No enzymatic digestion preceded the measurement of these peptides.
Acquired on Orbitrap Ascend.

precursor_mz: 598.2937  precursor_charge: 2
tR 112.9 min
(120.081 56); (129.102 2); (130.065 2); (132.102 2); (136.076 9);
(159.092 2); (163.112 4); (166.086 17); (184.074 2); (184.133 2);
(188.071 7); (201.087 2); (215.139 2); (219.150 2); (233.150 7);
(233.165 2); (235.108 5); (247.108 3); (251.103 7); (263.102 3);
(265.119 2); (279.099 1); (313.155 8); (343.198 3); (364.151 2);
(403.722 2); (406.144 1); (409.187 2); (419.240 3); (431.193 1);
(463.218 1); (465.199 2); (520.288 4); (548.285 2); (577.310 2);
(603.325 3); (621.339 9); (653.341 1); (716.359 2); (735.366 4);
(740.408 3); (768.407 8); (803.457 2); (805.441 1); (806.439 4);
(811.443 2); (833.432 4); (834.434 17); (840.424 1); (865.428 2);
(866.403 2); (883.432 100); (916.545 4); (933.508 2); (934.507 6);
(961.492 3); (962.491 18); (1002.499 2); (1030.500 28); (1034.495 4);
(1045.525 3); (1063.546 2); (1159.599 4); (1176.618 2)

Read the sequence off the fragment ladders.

With a charge of 2+, the precursor at m/z 598.2937 amounts to 1194.573 Da as a neutral molecule.

The b series is read from the N-terminus and starts from a proton (1.007):
b? 419.240: +418.233 = a stretch of undetermined residues
b? 520.288: +101.048 = T
b? 621.339: +101.051 = T
b? 768.407: +147.068 = F
b? 883.432: +115.025 = D
b? 1030.500: +147.068 = F
Final b -> MH+ less water: 147.07 = F

That gives (418.233 Da)TTFDFF; these steps do not settle the rest.

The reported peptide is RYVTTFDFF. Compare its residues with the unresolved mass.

The gap of 418.233 is RYV, calculated 418.233.
Whole peptide: calculated 1194.571 Da, measured 1194.573.

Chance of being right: 99%
Identified fragments:
| m/z | ion |
|---|---|
| 120.081 | imm. F |
| 136.076 | imm. Y |
| 166.086 | y1 |
| 235.108 | int FD-CO |
| 263.102 | int FD |
| 313.155 | y2 |
| 364.151 | int TFD |
| 419.240 | b3 |
| 465.199 | int TTFD |
| 520.288 | b4 |
| 603.325 | b5-H2O |
| 621.339 | b5 |
| 740.408 | a6 |
| 768.407 | b6 |
| 865.428 | b7-H2O |
| 866.403 | b7-NH3 |
| 883.432 | b7 |
| 1002.499 | a8 |
| 1030.500 | b8 |